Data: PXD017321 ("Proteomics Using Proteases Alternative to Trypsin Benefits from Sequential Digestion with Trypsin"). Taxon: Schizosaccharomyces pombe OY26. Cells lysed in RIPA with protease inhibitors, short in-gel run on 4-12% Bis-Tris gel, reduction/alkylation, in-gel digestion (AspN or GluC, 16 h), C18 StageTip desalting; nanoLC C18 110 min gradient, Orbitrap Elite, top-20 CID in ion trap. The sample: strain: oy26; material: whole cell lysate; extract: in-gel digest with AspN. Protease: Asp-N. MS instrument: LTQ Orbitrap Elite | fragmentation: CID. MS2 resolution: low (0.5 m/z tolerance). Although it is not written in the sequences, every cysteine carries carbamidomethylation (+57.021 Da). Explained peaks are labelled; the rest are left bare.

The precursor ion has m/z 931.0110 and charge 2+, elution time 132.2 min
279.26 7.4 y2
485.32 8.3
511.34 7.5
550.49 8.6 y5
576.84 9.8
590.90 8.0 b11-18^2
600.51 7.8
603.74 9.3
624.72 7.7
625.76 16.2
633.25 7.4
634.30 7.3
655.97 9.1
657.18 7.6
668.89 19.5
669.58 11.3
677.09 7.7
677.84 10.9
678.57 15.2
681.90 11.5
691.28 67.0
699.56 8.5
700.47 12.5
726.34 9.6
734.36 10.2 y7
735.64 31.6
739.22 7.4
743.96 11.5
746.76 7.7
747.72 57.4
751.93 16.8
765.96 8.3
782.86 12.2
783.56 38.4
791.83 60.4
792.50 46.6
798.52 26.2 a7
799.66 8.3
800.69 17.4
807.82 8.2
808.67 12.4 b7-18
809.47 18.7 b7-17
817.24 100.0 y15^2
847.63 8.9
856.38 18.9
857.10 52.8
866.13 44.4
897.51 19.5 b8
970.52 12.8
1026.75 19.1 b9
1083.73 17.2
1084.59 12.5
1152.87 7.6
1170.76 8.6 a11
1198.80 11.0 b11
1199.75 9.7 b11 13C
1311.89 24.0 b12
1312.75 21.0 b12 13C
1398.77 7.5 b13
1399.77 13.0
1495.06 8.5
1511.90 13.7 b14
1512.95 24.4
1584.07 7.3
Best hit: DIPCVKLAETALSLAFL
P(correct): 98%
Lower-ranked matches: none found
Mods: only the fixed ones | Elemental formula: C85H141N19O25S | Bond coverage: 9 of 16 | Protein match: Adenosine 5'-monophosphoramidase hnt1 (hnt1, O94586) | Position in protein: 12-28 | Species: Schizosaccharomyces pombe | Precursor neutral mass: 1860.007 Da